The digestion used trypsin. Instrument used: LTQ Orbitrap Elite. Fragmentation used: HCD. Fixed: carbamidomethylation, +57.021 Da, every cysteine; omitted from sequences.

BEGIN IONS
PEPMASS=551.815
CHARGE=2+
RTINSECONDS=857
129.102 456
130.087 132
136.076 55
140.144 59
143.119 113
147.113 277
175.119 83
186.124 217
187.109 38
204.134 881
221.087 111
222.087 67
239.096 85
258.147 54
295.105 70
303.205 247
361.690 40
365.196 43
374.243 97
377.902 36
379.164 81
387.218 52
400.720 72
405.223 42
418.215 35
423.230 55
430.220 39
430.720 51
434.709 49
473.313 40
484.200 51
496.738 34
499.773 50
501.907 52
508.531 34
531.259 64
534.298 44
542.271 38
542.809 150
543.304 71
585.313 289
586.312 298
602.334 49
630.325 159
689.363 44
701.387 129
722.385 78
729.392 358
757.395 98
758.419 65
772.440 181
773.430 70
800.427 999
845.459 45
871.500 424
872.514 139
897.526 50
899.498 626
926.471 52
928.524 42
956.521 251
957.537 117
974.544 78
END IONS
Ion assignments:
mz,ion
129.102,y_1-H2O
130.087,y_1-NH3
147.113,y_1
186.124,y_2-H2O
187.109,y_2-NH3
204.134,y_2
303.205,y_3
365.196,b_7++
374.243,y_4
400.720,b_8++
473.313,y_5
531.259,b_5
542.809,p-H2O++
543.304,p-NH3++
630.325,b_6
729.392,b_7
772.440,a_8
800.427,b_8
871.500,a_9
897.526,y_9-NH3
899.498,b_9
928.524,a_10
956.521,b_10
Candidate sequences:
1. STRGEVVAVGK [0.99]
PTMs: none
Elemental formula: C46H83N15O16
Theoretical neutral mass: 1101.6142 Da
Explained intensity: 66%
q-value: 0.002
Precursor neutral mass: 1101.615 Da
Order not fixed by the main ion series: S1-E5